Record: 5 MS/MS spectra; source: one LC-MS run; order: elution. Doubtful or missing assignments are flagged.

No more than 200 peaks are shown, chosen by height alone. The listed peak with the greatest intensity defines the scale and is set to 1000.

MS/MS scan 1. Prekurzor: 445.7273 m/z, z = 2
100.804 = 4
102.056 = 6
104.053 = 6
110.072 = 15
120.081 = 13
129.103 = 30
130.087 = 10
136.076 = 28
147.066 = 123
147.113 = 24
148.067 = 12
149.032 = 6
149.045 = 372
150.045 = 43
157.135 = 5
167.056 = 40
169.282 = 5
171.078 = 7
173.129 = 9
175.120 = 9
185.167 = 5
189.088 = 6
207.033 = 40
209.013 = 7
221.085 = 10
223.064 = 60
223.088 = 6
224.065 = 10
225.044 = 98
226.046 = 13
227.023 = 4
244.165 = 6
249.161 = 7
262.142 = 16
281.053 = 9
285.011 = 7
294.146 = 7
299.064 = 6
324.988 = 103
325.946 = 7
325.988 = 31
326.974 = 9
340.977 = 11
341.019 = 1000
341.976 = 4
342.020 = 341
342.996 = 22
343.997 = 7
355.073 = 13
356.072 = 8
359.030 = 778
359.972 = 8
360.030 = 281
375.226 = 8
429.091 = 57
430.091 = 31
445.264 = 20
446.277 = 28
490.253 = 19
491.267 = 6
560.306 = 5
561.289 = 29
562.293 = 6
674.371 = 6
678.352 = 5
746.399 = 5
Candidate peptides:
* ESIAN(+0.98)LDK (75%)
Fragment assignments:
y1 +K: 147.113
y2 +D: 262.142
y3 +L: 375.226
y4 +N(+0.98): 490.253
y5 +A: 561.289
y6 +I: 674.371
y1-H2O: 129.103
y1-NH3: 130.087
a1: 102.056
a2: 189.088
y5 iso1: 562.293

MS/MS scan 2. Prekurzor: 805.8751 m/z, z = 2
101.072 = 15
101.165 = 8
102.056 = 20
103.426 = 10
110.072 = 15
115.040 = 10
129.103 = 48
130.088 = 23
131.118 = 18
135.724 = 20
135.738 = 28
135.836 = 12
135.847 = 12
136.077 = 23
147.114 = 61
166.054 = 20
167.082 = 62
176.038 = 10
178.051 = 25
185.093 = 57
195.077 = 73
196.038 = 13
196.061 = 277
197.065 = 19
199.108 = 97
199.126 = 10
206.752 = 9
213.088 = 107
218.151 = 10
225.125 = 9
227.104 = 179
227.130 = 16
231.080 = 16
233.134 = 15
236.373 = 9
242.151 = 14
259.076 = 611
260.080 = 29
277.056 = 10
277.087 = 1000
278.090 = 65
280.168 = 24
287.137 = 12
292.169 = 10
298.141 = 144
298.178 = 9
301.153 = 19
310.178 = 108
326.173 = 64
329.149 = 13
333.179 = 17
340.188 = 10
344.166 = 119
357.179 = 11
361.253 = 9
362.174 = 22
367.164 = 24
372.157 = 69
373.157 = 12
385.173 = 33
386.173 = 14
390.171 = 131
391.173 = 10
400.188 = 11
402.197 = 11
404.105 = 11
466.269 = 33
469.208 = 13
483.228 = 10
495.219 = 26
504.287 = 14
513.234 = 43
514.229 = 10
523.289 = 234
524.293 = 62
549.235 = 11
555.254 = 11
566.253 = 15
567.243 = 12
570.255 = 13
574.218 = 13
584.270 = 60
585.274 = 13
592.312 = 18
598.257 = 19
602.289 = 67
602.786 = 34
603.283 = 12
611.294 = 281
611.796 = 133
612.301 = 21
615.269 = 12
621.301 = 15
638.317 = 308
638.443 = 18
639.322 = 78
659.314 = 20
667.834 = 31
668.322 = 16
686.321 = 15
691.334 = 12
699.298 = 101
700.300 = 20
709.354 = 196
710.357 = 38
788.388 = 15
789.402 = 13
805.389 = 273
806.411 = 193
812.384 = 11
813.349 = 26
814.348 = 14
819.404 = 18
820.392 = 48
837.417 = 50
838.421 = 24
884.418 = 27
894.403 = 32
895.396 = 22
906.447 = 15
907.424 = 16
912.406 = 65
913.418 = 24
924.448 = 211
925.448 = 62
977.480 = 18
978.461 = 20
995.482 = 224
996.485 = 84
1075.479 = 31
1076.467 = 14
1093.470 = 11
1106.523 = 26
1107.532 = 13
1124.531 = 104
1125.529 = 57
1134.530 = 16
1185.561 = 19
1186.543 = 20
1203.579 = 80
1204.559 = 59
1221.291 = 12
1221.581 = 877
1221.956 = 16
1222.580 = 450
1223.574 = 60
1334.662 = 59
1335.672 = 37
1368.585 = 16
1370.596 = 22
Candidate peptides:
* EM(+15.99)IPEASQAN(+0.98)GGVYK (99%)
Calculated monoisotopic mass: 1609.7294 Da
Error: +3.9 ppm
Explained intensity: 75%
Source protein: D-2-hydroxyglutarate--pyruvate transhydrogenase DLD2 (DLD2, P46681)
Location: 391-405
Organism: Saccharomyces cerevisiae
Fragment assignments:
y1 +K: 147.114
y2 +Y: 310.178
y4 +GV: 466.269
y5 +G: 523.289
y6 +N(+0.98): 638.317
y7 +A: 709.354
y8 +Q: 837.417
y9 +S: 924.448
y10 +A: 995.482
y11 +E: 1124.531
y12 +P: 1221.581
y12++: 611.294
y13 +I: 1334.662
y13++: 667.834
b2 +EM(+15.99): 277.087
b3 +I: 390.171
y1-H2O: 129.103
y1-NH3: 130.088
y2-H2O: 292.169
y8-NH3: 820.392
y9-NH3: 907.424
y10-H2O: 977.480
y10-NH3: 978.461
y11-H2O: 1106.523
y12-H2O: 1203.579
y12-NH3: 1204.559
y12-H2O++: 602.289
b2-CH4SO: 213.088
b2-H2O: 259.076
b3-CH4SO: 326.173
b3-H2O: 372.157
b5-H2O: 598.257
a1: 102.056
a3: 362.174
internal-PE-CO: 199.108
internal-PE: 227.104
internal-ASQ: 287.137
internal-PEA: 298.141
internal-N(+0.98)GGV: 329.149
internal-IPE: 340.188
internal-PEAS: 385.173
internal-PEASQ: 513.234
internal-PEASQA: 584.270
imm. Q: 101.072
imm. Y: 136.077
b2-H2O iso1: 260.080
b2 iso1: 278.090
b3-H2O iso1: 373.157
internal-PEAS iso1: 386.173
b3 iso1: 391.173
y5 iso1: 524.293
internal-PEASQA iso1: 585.274
y12-H2O++ iso1: 602.786
y12-H2O++ iso2: 603.283
y12++ iso1: 611.796
y12++ iso2: 612.301
y6 iso1: 639.322
y7 iso1: 710.357
y8 iso1: 838.421
y9 iso1: 925.448
y10 iso1: 996.485
y11-H2O iso1: 1107.532
y11 iso1: 1125.529
y12 iso1: 1222.580
y12 iso2: 1223.574
y13 iso1: 1335.672

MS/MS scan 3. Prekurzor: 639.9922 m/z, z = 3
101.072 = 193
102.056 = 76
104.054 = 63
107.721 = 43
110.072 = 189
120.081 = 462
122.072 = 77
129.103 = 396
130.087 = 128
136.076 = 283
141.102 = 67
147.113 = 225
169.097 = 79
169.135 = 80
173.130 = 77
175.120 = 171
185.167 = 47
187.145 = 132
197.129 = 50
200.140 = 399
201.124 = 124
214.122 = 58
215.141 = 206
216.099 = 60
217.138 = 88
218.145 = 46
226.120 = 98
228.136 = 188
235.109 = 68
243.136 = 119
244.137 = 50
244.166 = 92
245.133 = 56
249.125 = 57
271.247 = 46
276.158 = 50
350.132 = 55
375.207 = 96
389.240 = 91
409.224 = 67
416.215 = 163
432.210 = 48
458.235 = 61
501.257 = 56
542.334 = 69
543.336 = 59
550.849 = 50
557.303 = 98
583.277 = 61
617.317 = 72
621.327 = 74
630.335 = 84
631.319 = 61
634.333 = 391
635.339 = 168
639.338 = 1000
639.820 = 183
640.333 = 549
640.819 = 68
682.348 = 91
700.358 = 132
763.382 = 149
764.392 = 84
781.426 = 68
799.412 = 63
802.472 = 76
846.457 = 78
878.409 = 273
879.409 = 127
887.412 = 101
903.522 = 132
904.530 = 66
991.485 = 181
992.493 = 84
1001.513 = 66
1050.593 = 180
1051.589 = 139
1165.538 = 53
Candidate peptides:
* EIKDDVVQLDEPQFSR (99%)
Calculated monoisotopic mass: 1916.9480 Da
Error: +3.5 ppm
Explained intensity: 31%
Source protein: Mitochondrial import receptor subunit TOM22 (TOM22, P49334)
Location: 6-21
Organism: Saccharomyces cerevisiae
Fragment assignments:
y1 +R: 175.120
y3 +FS: 409.224
y5 +PQ: 634.333
y6 +E: 763.382
y7 +D: 878.409
y8 +L: 991.485
b2 +EI: 243.136
b6: 700.358
b7 +V: 799.412
y5-NH3: 617.317
b5-H2O: 583.277
b6-H2O: 682.348
b7-H2O: 781.426
a1: 102.056
a2: 215.141
imm. Q: 101.072
imm. F: 120.081
y5 iso1: 635.339
y6 iso1: 764.392
y7 iso1: 879.409
y8 iso1: 992.493

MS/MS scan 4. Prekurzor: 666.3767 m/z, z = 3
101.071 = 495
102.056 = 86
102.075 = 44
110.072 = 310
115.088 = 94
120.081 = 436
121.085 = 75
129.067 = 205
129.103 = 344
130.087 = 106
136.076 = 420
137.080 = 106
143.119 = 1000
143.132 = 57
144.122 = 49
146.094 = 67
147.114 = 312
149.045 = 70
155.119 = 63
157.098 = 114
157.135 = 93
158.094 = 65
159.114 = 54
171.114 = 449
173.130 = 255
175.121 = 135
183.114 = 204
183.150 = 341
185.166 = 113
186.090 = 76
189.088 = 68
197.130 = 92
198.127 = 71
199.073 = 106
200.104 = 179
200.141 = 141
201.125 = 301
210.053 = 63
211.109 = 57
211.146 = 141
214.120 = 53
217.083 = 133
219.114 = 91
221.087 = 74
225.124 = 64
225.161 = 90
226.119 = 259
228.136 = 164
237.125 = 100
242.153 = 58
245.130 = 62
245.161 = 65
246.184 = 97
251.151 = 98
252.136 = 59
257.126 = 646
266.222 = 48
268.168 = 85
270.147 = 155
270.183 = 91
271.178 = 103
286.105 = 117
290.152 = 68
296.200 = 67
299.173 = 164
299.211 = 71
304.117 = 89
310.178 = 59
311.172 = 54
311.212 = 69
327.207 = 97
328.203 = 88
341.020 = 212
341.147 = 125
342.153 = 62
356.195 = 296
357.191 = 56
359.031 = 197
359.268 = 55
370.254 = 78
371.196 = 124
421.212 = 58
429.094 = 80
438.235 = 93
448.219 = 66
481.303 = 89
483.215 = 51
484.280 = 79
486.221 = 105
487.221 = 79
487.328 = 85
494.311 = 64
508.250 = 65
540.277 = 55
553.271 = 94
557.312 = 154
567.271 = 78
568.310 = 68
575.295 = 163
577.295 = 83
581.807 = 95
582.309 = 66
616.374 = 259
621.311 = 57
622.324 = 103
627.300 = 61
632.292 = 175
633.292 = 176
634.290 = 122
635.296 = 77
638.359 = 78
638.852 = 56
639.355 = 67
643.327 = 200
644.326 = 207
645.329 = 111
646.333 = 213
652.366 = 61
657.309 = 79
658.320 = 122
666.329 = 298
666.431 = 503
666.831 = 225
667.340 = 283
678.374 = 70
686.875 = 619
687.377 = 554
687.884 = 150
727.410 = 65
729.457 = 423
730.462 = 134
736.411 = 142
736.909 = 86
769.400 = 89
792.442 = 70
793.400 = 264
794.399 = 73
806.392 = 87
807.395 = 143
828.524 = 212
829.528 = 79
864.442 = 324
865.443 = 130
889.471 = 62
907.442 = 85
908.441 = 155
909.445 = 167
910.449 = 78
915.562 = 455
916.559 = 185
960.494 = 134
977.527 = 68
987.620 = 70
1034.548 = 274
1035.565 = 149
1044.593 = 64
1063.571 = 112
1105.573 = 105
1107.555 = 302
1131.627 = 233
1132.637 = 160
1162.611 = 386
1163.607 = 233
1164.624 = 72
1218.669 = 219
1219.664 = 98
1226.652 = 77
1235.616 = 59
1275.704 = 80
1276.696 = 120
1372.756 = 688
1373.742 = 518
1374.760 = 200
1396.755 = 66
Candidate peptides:
* GIVGAQVPLGAGLAFAHQYK (99%)
Calculated monoisotopic mass: 1996.0894 Da
Error: +9.4 ppm
Explained intensity: 41%
Source protein: Pyruvate dehydrogenase E1 component subunit alpha, mitochondrial (PDA1, P16387)
Location: 185-204
Organism: Saccharomyces cerevisiae
Fragment assignments:
y1 +K: 147.114
y2 +Y: 310.178
y3 +Q: 438.235
y4 +H: 575.295
y5 +A: 646.333
y6 +F: 793.400
y7 +A: 864.442
y8 +L: 977.527
y9 +G: 1034.548
y10 +A: 1105.573
y11 +G: 1162.611
y11++: 581.807
y12 +L: 1275.704
y13 +P: 1372.756
y13++: 686.875
y14++ +V: 736.411
b2 +GI: 171.114
b3 +V: 270.183
b4 +G: 327.207
y1-H2O: 129.103
y1-NH3: 130.087
y3-NH3: 421.212
y3-NH3++: 211.109
y8-NH3: 960.494
a2: 143.119
a4: 299.211
internal-GAG: 186.090
internal-VGA: 228.136
internal-LGA: 242.153
internal-GAQ: 257.126
internal-PLG: 268.168
internal-AFA: 290.152
internal-AQV: 299.173
internal-VGAQ: 356.195
imm. Q: 101.071
imm. H: 110.072
imm. F: 120.081
imm. Y: 136.076
imm. Q iso1: 102.075
imm. F iso1: 121.085
imm. Y iso1: 137.080
a2 iso1: 144.122
y11++ iso1: 582.309
y13++ iso1: 687.377
y13++ iso2: 687.884
y14++ iso1: 736.909
y6 iso1: 794.399
y7 iso1: 865.443
y11 iso1: 1163.607

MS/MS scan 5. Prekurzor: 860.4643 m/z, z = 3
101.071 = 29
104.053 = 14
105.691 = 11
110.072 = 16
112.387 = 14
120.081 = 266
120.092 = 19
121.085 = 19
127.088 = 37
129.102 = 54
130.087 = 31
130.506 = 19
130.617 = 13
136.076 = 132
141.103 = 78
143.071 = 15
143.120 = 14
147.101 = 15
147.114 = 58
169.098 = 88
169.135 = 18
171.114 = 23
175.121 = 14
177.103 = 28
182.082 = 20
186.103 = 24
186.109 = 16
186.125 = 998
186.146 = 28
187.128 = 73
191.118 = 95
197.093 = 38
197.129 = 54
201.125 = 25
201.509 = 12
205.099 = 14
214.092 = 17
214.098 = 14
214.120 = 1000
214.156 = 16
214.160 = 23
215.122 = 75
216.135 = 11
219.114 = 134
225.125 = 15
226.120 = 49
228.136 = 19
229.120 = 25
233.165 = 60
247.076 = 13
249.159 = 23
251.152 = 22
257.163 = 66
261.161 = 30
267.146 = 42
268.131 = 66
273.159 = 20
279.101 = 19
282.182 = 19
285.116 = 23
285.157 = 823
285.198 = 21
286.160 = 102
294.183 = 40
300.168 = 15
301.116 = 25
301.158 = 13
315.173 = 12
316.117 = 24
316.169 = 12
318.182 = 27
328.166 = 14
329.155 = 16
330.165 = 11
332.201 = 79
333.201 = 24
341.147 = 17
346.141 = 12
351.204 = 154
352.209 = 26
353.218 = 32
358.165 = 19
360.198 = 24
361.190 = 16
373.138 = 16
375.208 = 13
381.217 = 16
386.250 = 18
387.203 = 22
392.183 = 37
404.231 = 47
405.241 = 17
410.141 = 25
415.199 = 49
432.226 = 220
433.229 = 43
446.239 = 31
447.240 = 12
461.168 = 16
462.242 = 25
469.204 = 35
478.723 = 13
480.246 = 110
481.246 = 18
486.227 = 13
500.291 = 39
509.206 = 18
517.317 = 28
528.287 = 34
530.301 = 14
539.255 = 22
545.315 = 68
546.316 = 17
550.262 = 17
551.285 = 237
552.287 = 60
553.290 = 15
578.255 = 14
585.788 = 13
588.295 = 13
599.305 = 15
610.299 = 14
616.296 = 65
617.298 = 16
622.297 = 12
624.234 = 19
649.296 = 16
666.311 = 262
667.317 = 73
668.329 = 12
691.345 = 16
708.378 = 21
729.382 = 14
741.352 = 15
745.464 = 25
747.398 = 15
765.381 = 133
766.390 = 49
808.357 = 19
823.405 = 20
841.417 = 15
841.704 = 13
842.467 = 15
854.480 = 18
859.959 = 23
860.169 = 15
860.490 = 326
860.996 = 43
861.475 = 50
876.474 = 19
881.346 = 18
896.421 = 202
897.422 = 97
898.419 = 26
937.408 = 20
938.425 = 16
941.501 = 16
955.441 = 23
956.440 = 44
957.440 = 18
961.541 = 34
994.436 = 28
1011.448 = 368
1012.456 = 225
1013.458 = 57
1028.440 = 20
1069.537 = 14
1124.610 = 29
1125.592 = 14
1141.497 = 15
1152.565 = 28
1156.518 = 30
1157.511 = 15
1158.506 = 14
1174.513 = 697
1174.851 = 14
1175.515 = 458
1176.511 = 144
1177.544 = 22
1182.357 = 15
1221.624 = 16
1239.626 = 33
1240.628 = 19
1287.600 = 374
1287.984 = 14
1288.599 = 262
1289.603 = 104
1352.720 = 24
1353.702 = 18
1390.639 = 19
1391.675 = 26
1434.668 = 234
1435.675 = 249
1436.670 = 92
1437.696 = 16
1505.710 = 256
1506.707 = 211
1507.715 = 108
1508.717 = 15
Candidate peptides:
* QIEDLVPVYAVLDYTN(+0.98)SEIIKR (40%)
* FNGLLNILLGTGEEEKAYNILEK picked at isotope +1 (5%)
More than one peptide fits the precursor and some of the fragments.
Fragment assignments, taking the likeliest candidate:
y1 +R: 175.121
y6: 745.464
y8 +TN(+0.98): 961.541
y9 +Y: 1124.610
y10 +D: 1239.626
y11 +L: 1352.720
b4: 486.227
b5 +L: 599.305
y10-H2O: 1221.624
b2-NH3: 225.125
a1: 101.071
a2: 214.156
imm. Y: 136.076
y10 iso1: 1240.628

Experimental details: The material is from Saccharomyces cerevisiae. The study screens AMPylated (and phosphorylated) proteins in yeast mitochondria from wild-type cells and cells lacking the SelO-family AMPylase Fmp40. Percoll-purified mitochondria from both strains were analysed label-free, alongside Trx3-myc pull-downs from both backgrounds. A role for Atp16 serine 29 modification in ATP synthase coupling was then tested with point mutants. Conditions of this sample: material: mitochondria; genotype: fmp40 deletion; method: Orbitrap Exploris 480, DDA positive mode. Enzymatic digestion was performed using trypsin. Peptide fragmentation: HCD.